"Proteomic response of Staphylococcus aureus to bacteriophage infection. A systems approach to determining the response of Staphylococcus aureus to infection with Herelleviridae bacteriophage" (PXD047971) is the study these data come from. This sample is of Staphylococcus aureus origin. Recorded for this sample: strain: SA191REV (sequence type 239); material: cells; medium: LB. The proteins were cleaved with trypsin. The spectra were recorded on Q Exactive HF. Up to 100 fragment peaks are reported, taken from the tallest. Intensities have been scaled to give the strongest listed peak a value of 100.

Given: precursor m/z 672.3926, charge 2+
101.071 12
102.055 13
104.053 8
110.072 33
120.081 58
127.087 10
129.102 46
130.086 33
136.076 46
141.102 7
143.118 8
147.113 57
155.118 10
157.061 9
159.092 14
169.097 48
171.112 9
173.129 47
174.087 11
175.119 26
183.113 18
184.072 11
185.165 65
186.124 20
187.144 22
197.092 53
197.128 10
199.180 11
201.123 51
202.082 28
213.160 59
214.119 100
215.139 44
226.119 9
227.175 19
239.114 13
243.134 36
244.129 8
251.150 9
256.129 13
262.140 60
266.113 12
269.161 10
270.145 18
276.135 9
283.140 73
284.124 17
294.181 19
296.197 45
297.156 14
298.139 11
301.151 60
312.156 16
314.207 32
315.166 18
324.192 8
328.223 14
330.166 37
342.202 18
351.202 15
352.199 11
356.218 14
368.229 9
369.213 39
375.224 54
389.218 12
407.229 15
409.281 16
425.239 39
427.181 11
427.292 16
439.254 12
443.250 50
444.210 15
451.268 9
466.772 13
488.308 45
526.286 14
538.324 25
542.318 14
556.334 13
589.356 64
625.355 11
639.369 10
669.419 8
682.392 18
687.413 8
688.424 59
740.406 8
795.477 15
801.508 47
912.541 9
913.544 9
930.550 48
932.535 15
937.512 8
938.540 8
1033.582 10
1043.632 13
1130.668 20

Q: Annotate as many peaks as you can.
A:
| m/z | ion |
|---|---|
| 147.11 | y1 |
| 262.14 | y2 |
| 375.22 | y3 |
| 488.31 | y4 |
| 589.36 | y5 |
| 688.42 | y6 |
| 801.51 | y7 |
| 930.55 | y8 |
| 1043.63 | y9 |
| 1130.67 | y10 |
| 214.12 | b2 |
| 301.15 | b3 |
| 129.10 | y1-18 |
| 130.09 | y1-17 |
| 244.13 | y2-18 |
| 912.54 | y8-18 |
| 197.09 | b2-17 |
| 283.14 | b3-18 |
| 284.12 | b3-17 |
| 186.12 | a2 |
| 296.20 | int(IVT-18) |
| 297.16 | int(NSL-18) |
| 312.16 | int(SLE-18) |
| 314.21 | int(IVT) |
| 315.17 | int(NSL) |
| 324.19 | int(EIV-18) |
| 328.22 | int(TLL) |
| 330.17 | int(SLE) |
| 342.20 | int(EIV) |
| 356.22 | int(LEI) |
| 427.29 | int(IVTL) |
| 443.25 | int(SLEI) |
| 444.21 | int(NSLE) |
| 102.06 | immonium E |
| 913.54 | y8-18 13C |

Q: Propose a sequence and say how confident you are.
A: VNSLEIVTLLDK
Match probability: 0.99
Alternative assignments: n/a

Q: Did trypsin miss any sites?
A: None were missed.